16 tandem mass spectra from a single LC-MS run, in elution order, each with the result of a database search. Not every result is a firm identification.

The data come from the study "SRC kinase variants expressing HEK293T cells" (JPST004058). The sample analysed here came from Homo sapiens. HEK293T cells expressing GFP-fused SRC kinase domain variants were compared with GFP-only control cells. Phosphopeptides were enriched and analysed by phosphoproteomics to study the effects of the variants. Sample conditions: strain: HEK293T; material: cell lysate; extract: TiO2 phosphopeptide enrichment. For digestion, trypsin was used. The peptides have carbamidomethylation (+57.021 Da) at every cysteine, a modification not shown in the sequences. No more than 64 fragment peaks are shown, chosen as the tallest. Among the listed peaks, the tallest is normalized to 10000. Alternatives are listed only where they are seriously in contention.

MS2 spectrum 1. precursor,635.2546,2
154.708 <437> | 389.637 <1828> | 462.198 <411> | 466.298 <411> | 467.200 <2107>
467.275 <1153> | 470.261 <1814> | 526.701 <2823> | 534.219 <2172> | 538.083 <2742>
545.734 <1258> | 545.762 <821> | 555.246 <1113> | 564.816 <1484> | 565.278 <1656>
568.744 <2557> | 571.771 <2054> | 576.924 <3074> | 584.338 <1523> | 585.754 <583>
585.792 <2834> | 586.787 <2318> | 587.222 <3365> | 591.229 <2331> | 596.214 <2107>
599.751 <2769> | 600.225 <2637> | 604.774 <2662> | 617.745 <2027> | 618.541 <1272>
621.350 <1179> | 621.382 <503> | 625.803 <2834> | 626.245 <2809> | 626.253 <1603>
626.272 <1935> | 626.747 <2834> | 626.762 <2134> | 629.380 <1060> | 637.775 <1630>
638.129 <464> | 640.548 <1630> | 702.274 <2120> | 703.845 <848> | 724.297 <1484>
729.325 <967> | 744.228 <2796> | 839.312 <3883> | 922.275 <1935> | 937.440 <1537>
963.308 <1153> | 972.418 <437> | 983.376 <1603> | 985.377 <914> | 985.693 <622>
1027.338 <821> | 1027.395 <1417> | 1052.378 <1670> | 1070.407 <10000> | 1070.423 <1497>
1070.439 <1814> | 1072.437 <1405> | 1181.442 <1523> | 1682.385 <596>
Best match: AQSGSDSS(+79.97)PEPK - 0.60; else AQSGSDS(+79.97)SPEPK - 0.25; else AQSGS(+79.97)DSSPEPK - 0.05
Fragment ions (best match): 470.261 (y4), 526.701 (y10-H2O(2+)), 591.229 (y11-NH3(2+)), 626.245 (parent-H2O(2+)), 626.747 (parent-NH3(2+)), 702.274 (b8-H3PO4), 724.297 (y6), 839.312 (y7), 972.418 (y10-H3PO4), 983.376 (y9), 1052.378 (y10-H2O), 1070.407 (y10), 1181.442 (y11-NH3)

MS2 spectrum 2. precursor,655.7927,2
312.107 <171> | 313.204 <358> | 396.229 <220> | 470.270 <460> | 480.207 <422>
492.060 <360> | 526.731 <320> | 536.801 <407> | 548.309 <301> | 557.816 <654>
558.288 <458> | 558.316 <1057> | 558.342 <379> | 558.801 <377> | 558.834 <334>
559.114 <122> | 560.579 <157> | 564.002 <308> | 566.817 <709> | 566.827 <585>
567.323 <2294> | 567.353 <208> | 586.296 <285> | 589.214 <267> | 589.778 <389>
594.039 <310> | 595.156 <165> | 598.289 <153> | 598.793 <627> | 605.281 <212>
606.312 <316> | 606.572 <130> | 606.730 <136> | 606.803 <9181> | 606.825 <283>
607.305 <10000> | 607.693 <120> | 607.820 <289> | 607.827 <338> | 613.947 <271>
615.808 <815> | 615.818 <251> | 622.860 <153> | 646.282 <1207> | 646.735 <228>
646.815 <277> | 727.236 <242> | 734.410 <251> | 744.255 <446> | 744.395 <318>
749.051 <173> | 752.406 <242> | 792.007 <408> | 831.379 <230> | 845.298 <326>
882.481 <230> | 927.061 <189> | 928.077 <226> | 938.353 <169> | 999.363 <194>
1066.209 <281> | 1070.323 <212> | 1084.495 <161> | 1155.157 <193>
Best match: RRS(+79.97)PS(+79.97)PPPTR - 0.99
Fragment ions: 313.204 (b2), 470.270 (y4), 480.207 (b3), 567.323 (y5), 606.803 (parent-H3PO4(2+)), 607.305 (parent-H3PO4(2+)+i), 646.282 (b5-H3PO4), 727.236 (b5-NH3), 744.255 (b5), 831.379 (y7), 938.353 (b7)

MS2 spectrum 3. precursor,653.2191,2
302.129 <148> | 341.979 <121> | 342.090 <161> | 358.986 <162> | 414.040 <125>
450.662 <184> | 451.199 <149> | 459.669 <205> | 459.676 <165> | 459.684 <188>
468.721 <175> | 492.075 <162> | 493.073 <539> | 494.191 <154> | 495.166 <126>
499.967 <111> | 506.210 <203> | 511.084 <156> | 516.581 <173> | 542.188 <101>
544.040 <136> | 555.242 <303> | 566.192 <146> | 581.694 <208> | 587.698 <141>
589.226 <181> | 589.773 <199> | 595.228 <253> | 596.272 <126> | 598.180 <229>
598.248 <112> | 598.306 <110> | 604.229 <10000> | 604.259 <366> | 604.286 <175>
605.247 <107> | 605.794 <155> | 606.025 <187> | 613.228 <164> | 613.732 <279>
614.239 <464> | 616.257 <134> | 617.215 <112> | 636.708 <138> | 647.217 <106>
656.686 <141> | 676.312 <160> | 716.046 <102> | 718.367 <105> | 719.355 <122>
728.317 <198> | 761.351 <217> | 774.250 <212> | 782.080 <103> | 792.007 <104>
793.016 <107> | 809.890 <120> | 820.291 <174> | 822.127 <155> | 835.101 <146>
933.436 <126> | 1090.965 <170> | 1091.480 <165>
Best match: GYS(+79.97)DRDGY(+79.97)GR - 0.65; else GY(+79.97)SDRDGY(+79.97)GR - 0.25
Fragment ions (best match): 459.676 (y7(2+)), 494.191 (y8-H3PO4(2+)), 604.229 (parent-H3PO4(2+)), 647.217 (y5), 774.250 (b6)

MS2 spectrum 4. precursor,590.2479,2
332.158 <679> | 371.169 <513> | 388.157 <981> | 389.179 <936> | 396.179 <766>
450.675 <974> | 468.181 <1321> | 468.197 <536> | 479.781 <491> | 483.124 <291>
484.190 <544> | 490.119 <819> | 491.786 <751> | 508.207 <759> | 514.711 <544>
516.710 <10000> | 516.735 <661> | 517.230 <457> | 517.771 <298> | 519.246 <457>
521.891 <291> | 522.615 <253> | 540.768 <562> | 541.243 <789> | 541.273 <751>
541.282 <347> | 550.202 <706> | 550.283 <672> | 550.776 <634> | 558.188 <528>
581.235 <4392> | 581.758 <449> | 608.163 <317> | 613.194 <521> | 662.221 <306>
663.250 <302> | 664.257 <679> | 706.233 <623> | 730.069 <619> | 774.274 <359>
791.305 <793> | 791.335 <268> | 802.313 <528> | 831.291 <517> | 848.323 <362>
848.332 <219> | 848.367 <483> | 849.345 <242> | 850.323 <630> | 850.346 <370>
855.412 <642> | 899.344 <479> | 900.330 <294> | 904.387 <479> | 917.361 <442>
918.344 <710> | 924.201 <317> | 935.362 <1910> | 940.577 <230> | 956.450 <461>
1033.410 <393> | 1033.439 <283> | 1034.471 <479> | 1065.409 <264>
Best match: FPSGQY(+79.97)ASSR - 0.98
Fragment ions: 332.158 (b3), 371.169 (b4-H2O), 389.179 (b4), 468.181 (y8(2+)), 508.207 (y9-NH3(2+)), 516.710 (y9(2+)), 581.235 (parent-H2O(2+)), 663.250 (y5), 774.274 (y6-NH3), 791.305 (y6), 831.291 (b7), 848.332 (y7), 900.330 (b8-H2O), 917.361 (y8-H2O), 918.344 (b8), 935.362 (y8)

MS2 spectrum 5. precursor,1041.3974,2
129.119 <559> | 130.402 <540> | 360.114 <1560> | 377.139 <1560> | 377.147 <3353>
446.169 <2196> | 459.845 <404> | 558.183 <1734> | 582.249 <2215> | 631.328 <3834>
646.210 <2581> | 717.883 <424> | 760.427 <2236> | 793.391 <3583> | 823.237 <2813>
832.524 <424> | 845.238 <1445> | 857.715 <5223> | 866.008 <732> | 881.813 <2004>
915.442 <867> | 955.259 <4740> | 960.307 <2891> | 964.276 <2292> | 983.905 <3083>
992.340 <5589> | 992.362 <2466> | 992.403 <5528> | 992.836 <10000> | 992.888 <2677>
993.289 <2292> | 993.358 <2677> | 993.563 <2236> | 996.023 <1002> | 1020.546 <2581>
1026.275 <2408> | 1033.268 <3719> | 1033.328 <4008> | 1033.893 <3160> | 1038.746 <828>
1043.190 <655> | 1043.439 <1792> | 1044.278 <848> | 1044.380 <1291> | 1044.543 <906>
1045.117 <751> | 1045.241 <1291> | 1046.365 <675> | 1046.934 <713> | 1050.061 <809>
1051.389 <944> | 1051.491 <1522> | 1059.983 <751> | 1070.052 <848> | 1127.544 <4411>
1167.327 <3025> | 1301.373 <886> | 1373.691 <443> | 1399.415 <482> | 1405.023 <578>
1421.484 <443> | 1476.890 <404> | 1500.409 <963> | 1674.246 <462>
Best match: S(+79.97)HS(+79.97)PSSPDPDTPSPVGDSR - 0.25; else S(+79.97)HSPS(+79.97)SPDPDTPSPVGDSR - 0.15; else S(+79.97)HSPSS(+79.97)PDPDTPSPVGDSR - 0.15
Fragment ions (best match): 915.442 (y9), 955.259 (b8), 992.403 (parent-H3PO4(2+)), 1127.544 (y11), 1167.327 (b10)

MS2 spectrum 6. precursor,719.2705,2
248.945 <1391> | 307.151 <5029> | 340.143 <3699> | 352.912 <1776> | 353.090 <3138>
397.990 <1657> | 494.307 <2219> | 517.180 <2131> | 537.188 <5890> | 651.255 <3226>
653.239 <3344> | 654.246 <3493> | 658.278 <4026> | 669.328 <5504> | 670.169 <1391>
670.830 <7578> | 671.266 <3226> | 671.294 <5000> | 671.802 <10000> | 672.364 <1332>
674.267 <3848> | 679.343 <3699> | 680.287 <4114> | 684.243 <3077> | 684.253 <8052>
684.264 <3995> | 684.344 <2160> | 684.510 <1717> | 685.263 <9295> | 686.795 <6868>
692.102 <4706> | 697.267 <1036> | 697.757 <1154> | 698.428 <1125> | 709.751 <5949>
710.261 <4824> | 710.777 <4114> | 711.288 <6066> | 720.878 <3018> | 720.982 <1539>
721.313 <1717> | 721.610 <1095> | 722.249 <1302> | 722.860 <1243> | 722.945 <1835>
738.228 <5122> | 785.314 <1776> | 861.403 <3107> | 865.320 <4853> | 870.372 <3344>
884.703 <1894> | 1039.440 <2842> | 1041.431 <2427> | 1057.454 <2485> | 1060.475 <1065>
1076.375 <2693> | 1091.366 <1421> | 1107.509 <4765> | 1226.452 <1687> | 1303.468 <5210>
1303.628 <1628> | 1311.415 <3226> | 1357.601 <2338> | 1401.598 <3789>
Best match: HY(+79.97)GVFTCEGCK - 0.90
Fragment ions: 537.188 (b4), 653.239 (y5), 684.253 (b5), 710.261 (parent-H2O(2+)), 785.314 (b6), 1039.440 (y9-H2O), 1057.454 (y9)

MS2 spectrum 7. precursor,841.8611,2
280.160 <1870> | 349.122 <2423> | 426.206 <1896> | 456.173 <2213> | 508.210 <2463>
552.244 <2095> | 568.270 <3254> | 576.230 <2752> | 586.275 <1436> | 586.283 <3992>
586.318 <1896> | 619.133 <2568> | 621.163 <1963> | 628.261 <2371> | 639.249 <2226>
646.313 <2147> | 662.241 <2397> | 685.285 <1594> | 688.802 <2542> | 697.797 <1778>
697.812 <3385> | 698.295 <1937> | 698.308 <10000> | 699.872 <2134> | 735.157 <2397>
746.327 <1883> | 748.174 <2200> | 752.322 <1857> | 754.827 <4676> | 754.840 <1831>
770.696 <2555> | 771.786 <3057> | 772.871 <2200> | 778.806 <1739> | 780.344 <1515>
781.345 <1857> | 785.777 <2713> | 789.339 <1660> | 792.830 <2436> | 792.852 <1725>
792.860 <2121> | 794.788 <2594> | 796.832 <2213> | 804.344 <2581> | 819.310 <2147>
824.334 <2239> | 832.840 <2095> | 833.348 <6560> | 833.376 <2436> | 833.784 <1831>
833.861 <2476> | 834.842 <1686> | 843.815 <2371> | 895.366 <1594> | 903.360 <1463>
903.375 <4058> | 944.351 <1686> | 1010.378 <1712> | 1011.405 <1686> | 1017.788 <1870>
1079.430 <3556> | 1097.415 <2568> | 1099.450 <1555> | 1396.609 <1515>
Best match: SSNPSISDDSY(+79.97)FRK - 0.90
Fragment ions: 456.173 (b5-NH3), 568.270 (b6-H2O), 586.283 (b6), 688.802 (y11-H2O(2+)), 697.797 (y11(2+)), 698.295 (y11(2+)+i), 754.827 (y12(2+)), 780.344 (y5), 789.339 (y13-H2O(2+)), 792.860 (parent-H3PO4(2+)), 832.840 (parent-H2O(2+)), 833.348 (parent-NH3(2+)), 895.366 (y6), 903.375 (b9), 1010.378 (y7), 1079.430 (y8-H2O), 1097.415 (y8)

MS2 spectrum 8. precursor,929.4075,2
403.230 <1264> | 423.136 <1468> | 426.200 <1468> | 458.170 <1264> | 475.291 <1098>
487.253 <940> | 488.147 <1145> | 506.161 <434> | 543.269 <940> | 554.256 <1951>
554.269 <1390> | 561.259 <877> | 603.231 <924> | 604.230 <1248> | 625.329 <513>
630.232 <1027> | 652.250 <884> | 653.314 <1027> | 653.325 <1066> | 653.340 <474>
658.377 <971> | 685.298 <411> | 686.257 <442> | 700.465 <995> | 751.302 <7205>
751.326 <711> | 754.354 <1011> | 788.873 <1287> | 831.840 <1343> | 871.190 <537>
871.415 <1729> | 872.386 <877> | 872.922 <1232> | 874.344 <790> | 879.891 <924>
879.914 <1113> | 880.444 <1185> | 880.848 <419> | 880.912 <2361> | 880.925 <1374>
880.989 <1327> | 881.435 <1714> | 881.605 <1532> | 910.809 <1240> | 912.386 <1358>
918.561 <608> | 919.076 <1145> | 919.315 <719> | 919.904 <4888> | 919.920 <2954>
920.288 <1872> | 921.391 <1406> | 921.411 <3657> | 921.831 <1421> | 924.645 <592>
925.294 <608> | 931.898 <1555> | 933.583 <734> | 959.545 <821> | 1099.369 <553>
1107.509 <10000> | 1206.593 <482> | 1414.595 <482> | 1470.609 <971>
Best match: S(+79.97)PASTQVPCSSTTAEVR - 0.70; else SPAS(+79.97)TQVPCSSTTAEVR - 0.10; else SPAST(+79.97)QVPCSSTTAEVR - 0.05
Fragment ions (best match): 403.230 (y3), 423.136 (b4), 426.200 (b5-H3PO4), 506.161 (b5-H2O), 554.256 (y10(2+)), 653.325 (b7-H3PO4), 751.302 (b7), 788.873 (y15-NH3(2+)), 1107.509 (y10), 1206.593 (y11)

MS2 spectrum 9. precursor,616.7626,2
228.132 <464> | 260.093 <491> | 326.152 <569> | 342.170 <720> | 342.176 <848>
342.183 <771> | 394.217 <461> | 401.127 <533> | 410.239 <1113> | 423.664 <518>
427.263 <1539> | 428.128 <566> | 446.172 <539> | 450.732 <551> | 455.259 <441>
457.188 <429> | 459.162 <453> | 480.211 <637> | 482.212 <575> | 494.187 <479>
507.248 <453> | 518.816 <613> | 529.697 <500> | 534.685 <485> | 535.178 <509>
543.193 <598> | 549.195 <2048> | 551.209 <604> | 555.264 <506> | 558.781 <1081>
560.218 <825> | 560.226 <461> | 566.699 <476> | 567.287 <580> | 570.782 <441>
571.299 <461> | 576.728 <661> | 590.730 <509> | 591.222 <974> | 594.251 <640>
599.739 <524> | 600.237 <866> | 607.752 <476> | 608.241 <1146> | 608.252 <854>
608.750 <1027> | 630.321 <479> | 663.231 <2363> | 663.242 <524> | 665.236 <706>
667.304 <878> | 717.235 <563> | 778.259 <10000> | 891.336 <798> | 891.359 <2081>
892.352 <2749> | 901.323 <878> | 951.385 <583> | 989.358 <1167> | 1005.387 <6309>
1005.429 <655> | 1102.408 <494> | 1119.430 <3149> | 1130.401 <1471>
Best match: INNIDNMY(+79.97)R - 0.99
Fragment ions: 228.132 (b2), 342.176 (b3), 401.127 (y2-NH3), 427.263 (a4), 446.172 (y6(2+)), 455.259 (b4), 494.187 (y7-H2O(2+)), 549.195 (y3), 551.209 (y8-H2O(2+)), 560.218 (y8(2+)), 607.752 (parent-H2O(2+)), 608.252 (parent-NH3(2+)), 608.750 (parent-NH3(2+)+i), 663.231 (y4), 667.304 (b6-NH3), 778.259 (y5), 891.336 (y6), 1005.387 (y7), 1102.408 (y8-NH3), 1119.430 (y8)

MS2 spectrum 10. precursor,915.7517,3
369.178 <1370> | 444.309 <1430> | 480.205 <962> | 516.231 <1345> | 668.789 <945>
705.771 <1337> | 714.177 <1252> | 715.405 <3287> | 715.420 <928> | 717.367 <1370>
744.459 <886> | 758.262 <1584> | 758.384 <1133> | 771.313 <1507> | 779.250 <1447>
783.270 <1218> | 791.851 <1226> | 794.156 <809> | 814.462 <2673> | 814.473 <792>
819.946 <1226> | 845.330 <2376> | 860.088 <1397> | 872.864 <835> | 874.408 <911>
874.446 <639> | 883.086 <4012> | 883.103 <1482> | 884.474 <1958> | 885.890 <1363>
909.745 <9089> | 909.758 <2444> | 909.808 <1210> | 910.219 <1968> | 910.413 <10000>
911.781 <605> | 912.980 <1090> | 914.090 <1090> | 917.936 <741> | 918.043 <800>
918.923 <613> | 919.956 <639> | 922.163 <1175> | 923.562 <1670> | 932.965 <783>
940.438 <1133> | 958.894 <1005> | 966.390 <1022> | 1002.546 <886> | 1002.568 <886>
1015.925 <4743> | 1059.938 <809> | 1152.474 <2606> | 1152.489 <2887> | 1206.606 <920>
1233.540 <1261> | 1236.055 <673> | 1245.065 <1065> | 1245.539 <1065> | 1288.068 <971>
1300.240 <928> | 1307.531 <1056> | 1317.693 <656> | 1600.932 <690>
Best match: EKEEETKTS(+79.97)NGDLSDSTVSADPVVK - 0.45; else EKEEETKTSNGDLS(+79.97)DSTVSADPVVK - 0.20; else EKEEETKT(+79.97)SNGDLSDSTVSADPVVK - 0.15; else EKEEET(+79.97)KTSNGDLSDSTVSADPVVK - 0.05
Fragment ions (best match): 369.178 (b3-H2O), 516.231 (b4), 705.771 (b12-H2O(2+)), 715.405 (y7), 771.313 (b13(2+)), 814.462 (y8), 874.408 (b7), 883.086 (parent-H3PO4(3+)), 885.890 (y17(2+)), 909.745 (parent-H2O(3+)), 966.390 (b17(2+)), 1002.546 (y10), 1015.925 (b18(2+)), 1152.474 (b21(2+)), 1236.055 (y23-NH3(2+)), 1317.693 (y13)

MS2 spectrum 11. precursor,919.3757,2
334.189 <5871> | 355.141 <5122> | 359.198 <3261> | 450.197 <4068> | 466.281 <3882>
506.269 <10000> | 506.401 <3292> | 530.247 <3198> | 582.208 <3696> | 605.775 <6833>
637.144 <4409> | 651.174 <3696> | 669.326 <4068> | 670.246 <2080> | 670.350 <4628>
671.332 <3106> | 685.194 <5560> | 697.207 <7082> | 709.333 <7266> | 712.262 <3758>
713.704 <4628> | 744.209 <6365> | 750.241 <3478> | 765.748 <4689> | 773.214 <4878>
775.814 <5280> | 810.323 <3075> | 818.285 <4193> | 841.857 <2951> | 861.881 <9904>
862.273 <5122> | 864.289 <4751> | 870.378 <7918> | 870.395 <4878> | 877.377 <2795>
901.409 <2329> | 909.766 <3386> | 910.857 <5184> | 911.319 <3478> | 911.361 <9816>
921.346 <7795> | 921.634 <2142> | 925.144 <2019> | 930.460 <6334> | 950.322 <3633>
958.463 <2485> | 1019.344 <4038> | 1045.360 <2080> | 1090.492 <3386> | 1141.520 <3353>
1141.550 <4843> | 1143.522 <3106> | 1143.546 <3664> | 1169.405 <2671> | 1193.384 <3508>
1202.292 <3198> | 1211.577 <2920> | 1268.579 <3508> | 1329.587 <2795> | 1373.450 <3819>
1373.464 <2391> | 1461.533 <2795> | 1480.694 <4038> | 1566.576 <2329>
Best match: ASENQS(+79.97)PSSSNYFSPR - 0.98
Fragment ions: 359.198 (y3), 506.269 (y4), 605.775 (y11-H3PO4(2+)), 669.326 (y5), 697.207 (b6), 775.814 (y13(2+)), 864.289 (b8-NH3), 870.378 (parent-H3PO4(2+)), 870.395 (y7), 910.857 (parent-NH3(2+)), 911.361 (parent-NH3(2+)+i), 950.322 (b9-H2O), 1141.520 (y10), 1169.405 (b11), 1461.533 (b13-H2O), 1566.576 (b14)

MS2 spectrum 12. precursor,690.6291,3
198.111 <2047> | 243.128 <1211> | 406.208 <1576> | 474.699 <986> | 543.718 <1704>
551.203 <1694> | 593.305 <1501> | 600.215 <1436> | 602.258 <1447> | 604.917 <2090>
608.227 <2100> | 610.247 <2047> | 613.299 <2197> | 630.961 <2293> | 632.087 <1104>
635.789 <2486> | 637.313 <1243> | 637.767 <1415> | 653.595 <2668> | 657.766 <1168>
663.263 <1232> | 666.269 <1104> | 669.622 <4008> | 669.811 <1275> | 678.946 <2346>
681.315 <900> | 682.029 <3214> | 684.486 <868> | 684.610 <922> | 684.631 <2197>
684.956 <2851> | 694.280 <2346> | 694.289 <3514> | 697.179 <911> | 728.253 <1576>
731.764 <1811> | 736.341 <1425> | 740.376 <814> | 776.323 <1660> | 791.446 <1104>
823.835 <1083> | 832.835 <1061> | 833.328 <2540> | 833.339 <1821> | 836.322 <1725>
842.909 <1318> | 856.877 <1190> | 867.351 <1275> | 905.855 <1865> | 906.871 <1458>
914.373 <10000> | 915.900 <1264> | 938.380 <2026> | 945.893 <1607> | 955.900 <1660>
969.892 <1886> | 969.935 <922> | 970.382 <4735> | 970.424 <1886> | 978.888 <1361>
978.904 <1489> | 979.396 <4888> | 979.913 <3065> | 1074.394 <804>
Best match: LEYNYNSHNVY(+79.97)IM(+15.99)ADK - 0.85
Fragment ions: 593.305 (y5), 666.269 (b5-NH3), 684.631 (parent-H2O(3+)), 684.956 (parent-NH3(3+)), 694.289 (y11(2+)), 823.835 (y13-H2O(2+)), 832.835 (y13(2+)), 833.339 (y13(2+)+i), 836.322 (y6), 867.351 (b7-NH3), 905.855 (y14-NH3(2+)), 914.373 (y14(2+)), 969.892 (y15-H2O(2+)), 970.382 (y15-NH3(2+)), 978.888 (y15(2+))

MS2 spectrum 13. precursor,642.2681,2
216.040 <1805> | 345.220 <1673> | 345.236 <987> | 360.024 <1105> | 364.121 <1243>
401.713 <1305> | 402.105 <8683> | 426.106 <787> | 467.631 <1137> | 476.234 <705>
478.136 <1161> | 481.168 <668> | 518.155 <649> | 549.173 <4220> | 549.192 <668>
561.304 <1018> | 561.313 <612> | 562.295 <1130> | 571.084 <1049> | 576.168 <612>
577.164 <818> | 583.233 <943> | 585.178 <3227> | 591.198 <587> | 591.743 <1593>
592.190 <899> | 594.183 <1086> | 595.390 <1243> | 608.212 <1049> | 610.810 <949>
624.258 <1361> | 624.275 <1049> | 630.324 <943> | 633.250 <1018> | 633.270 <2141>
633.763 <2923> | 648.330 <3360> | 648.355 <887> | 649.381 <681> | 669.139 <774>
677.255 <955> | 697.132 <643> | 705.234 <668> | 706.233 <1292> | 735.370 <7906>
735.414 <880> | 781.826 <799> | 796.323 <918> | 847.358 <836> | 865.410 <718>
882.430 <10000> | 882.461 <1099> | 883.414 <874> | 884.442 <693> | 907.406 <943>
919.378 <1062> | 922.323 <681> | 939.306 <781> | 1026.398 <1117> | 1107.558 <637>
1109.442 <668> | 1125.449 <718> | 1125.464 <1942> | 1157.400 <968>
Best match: TGY(+79.97)FSSTDLGR - 0.99
Fragment ions: 216.040 (imm(Y(ph))), 345.220 (y3), 402.105 (b3), 478.136 (int(Y(+79.97)FS)), 549.173 (b4), 561.304 (y5), 583.233 (y10-NH3(2+)), 591.743 (y10(2+)), 630.324 (y6-H2O), 633.270 (parent-H2O(2+)), 633.763 (parent-NH3(2+)), 648.330 (y6), 705.234 (b6-H2O), 735.370 (y7), 865.410 (y8-NH3), 882.430 (y8), 939.306 (b8), 1125.464 (y9)

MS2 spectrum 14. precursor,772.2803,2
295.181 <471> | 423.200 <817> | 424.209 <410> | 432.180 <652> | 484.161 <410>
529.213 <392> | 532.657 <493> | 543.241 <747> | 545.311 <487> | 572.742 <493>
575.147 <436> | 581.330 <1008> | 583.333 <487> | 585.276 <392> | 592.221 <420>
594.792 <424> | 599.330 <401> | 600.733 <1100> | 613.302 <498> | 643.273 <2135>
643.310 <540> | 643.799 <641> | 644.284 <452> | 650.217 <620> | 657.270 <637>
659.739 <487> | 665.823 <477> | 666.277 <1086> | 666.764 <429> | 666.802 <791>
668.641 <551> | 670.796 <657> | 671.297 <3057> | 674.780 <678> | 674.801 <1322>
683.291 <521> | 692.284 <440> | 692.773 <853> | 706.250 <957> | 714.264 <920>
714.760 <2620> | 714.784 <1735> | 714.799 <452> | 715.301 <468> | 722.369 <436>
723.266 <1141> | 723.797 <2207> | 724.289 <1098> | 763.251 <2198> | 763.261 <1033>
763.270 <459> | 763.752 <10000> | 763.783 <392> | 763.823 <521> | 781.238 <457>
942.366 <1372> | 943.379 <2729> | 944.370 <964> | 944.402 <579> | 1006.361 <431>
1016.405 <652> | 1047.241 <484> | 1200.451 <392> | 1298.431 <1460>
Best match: KT(+79.97)LAGDSSS(+79.97)DCSR - 0.15; else KT(+79.97)LAGDSS(+79.97)SDCSR - 0.10; else KT(+79.97)LAGDS(+79.97)SSDCSR - 0.10; else KT(+79.97)LAGDSSSDCS(+79.97)R - 0.05
Fragment ions (best match): 423.200 (b3), 666.277 (b6), 763.270 (parent-H2O(2+)), 763.752 (parent-NH3(2+))

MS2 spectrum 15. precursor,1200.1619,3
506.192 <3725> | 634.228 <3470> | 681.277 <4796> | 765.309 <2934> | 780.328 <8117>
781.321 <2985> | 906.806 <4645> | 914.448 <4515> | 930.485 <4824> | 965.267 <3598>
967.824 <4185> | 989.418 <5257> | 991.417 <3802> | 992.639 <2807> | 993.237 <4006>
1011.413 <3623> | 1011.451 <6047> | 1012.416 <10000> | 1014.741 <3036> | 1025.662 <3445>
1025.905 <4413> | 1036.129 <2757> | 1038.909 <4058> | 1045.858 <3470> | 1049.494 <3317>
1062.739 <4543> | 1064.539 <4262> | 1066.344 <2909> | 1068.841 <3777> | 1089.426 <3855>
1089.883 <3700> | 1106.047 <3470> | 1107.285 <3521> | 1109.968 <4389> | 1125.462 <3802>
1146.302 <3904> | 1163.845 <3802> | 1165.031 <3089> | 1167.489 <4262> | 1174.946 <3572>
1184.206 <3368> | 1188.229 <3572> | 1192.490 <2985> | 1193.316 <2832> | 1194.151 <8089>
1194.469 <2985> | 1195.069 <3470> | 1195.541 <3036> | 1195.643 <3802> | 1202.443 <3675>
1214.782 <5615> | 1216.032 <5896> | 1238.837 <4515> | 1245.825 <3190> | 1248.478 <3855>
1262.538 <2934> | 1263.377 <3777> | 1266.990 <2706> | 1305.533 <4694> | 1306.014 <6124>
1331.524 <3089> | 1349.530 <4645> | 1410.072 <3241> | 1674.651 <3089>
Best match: SNDSTEQNLSDGTPMPDSYPTTPSS(+79.97)TDAATSESK - 0.15; else SNDSTEQNLSDGTPMPDSYPTTPSST(+79.97)DAATSESK - 0.10; else SNDSTEQNLSDGTPMPDSY(+79.97)PTTPSSTDAATSESK - 0.10; else SNDSTEQNLSDGTPMPDSYPTT(+79.97)PSSTDAATSESK - 0.05
Fragment ions (best match): 634.228 (b6), 681.277 (y13(2+)), 780.328 (y15(2+)), 989.418 (b9), 1011.413 (y19(2+)), 1125.462 (y21(2+)), 1167.489 (parent-H3PO4(3+)), 1194.151 (parent-H2O(3+)), 1194.469 (parent-NH3(3+)), 1305.533 (y25(2+)), 1331.524 (b13-H2O), 1410.072 (y27-H2O(2+))

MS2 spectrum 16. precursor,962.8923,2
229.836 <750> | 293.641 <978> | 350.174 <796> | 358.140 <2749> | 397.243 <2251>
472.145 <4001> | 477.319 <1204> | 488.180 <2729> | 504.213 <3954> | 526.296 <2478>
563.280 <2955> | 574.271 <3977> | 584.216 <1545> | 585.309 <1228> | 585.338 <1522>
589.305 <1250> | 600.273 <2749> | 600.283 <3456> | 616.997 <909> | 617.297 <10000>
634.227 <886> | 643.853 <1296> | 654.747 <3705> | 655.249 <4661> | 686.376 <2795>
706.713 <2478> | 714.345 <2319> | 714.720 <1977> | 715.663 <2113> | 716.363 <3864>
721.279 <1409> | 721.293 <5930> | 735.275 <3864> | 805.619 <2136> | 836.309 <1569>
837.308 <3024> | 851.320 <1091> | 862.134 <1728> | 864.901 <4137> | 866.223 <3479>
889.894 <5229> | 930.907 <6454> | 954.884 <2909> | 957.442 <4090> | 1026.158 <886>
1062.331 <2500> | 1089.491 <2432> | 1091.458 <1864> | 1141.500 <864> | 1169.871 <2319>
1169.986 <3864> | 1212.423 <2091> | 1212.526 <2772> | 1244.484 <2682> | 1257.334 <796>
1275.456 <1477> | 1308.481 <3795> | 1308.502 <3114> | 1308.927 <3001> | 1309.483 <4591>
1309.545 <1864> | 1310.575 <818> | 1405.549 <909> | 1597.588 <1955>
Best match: LLTECPPM(+15.99)MDTEY(+79.97)TK - 0.90
Fragment ions: 589.305 (a5), 617.297 (b5), 654.747 (y10(2+)), 655.249 (y10(2+)+i), 714.345 (b6), 721.279 (y5), 836.309 (y6), 1089.491 (b9), 1244.484 (y10-CH4SO), 1308.481 (y10), 1309.483 (y10+i), 1597.588 (y12)